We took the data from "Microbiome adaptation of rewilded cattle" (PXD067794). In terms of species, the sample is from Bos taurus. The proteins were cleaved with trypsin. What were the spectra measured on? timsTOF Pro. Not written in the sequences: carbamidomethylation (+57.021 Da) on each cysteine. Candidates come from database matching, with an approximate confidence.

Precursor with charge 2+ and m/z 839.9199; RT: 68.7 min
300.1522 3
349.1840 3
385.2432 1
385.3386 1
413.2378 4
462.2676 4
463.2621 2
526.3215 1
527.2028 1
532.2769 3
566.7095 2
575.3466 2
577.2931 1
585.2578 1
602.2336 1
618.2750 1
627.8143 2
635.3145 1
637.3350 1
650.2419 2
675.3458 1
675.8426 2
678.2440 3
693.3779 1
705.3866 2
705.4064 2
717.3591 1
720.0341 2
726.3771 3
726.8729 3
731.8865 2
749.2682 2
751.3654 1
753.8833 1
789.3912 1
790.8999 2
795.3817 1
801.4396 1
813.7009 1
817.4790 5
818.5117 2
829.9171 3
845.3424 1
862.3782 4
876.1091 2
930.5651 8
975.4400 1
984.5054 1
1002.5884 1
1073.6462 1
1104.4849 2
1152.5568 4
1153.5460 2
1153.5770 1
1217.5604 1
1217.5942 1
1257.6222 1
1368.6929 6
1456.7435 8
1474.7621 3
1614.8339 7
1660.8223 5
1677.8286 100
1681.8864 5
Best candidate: GM(ox)GTDEAAIIEILSSR 99%
Formula: C69H119N19O27S
Share of listed intensity explained: 20%
Cleavages seen: 8 of 15
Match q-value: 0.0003
Order not fixed by the main ion series: G1-M2, G3-A7, S14-R16
Matched peaks:
349.1840: y3 +SSR
462.2676: y4 +L
575.3466: y5 +I
817.4790: y7 +IE
930.5651: y8 +I
1474.7621: y14
678.2440: b7
749.2682: b8 +A
862.3782: b9 +I
975.4400: b10 +I
1104.4849: b11 +E
1217.5604: b12 +I
1456.7435: y14-H2O
1153.5770: b12-CH4SO
650.2419: a7